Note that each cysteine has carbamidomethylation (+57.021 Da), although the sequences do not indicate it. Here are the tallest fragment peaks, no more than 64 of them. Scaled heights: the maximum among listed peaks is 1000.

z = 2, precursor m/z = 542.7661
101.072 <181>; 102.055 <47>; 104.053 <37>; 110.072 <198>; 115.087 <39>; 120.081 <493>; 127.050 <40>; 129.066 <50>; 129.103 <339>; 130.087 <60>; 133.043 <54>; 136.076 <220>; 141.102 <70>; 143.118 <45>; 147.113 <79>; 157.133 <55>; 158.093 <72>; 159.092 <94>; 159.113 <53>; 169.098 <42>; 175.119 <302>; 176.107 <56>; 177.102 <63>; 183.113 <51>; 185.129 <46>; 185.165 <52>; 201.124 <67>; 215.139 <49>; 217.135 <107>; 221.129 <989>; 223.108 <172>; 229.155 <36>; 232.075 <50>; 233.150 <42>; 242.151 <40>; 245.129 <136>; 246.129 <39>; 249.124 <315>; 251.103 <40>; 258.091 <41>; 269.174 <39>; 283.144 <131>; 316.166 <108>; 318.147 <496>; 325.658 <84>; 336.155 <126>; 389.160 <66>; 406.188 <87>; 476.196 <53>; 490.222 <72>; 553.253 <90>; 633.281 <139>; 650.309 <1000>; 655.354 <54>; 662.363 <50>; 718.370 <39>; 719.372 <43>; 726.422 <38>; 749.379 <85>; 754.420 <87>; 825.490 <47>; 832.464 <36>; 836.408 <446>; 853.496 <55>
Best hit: TFSVPFACR
Probability: 0.99
PTMs: only the fixed ones; Elemental formula: C49H73N13O13S; Calculated mass: 1083.5172 Da; Precursor mass error: +0.5 ppm; Bond coverage: 6 of 8; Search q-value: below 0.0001; Organism: Neurospora crassa; Order taken from the database: T1-F2, A7-C8
Explained peaks:
120.081 imm. F
133.043 imm. C(cam)
158.093 y1-NH3
175.119 y1
217.135 PF-CO internal
221.129 a2
232.075 AC internal
245.129 PF internal
249.124 b2
316.166 PFA internal
318.147 b3-H2O
325.658 y5^2
336.155 b3
389.160 y3-NH3
406.188 y3
476.196 PFAC internal
553.253 y4
633.281 y5-NH3
650.309 y5
749.379 y6
836.408 y7

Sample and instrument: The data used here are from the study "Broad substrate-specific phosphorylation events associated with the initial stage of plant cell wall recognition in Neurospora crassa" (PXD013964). Derived from Neurospora crassa. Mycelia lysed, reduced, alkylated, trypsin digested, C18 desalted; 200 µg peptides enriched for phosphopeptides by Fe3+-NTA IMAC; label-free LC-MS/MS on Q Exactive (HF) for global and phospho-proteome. The sample: strain: FGSC 2489; genotype: wild type; medium: Vogel's salts, pre-grown on 2% sucrose; treatment: D-galacturonic acid + L-rhamnose; dose: 1 mM each; time: 2 minute. The protein sample was treated with trypsin for digestion.